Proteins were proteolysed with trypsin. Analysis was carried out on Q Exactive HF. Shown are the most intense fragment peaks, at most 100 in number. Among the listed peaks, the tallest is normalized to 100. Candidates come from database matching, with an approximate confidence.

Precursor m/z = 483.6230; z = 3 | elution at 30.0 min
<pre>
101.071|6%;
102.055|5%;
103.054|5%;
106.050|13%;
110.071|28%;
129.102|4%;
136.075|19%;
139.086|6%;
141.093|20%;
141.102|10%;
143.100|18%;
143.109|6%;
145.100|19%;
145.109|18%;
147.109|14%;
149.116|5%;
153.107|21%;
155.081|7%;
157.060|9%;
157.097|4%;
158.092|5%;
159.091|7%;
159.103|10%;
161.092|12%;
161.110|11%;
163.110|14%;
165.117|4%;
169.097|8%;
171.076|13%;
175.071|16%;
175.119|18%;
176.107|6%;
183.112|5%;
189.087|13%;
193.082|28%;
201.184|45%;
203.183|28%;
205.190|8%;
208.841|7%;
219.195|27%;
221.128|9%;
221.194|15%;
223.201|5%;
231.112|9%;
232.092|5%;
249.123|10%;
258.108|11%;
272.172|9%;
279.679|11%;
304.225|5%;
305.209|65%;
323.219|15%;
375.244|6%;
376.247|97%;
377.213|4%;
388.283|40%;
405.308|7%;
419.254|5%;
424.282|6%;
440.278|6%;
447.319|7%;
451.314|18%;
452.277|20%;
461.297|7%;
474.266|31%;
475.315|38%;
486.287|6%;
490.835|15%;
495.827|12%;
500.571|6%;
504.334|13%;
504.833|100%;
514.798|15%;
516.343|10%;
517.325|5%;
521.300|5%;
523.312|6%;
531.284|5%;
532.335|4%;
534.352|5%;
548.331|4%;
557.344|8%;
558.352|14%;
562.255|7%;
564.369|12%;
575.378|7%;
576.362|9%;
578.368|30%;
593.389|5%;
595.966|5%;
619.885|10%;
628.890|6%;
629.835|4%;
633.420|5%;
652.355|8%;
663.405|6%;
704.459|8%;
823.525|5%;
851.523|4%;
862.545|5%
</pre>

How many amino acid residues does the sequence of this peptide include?
Its length is 8 residues.

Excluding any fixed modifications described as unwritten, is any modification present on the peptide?
Yes: an iTRAQ 8-plex tag on the N-terminus and an iTRAQ 8-plex tag on K4.

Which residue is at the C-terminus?
Serine, i.e. S.

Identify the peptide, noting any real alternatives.
(itraq8)-AVTK(itraq8)FTSS 0.99

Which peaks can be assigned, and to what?
106.05	y1
193.08	y2
376.25	b1
475.32	b2
576.36	b3
504.83	b4^2+
578.37	b5^2+
628.89	b6^2+
175.07	y2-18
558.35	b3-18
495.83	b4-18^2+
619.89	b6-18^2+
663.41	b7-18^2+
447.32	a2
633.42	internal VTK(itraq8)
305.21	whole tag

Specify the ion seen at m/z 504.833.
The peak at m/z 504.833 is b4^2+: the first 4 residues (AVTK), charge 2+.

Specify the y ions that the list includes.
y1 and y2.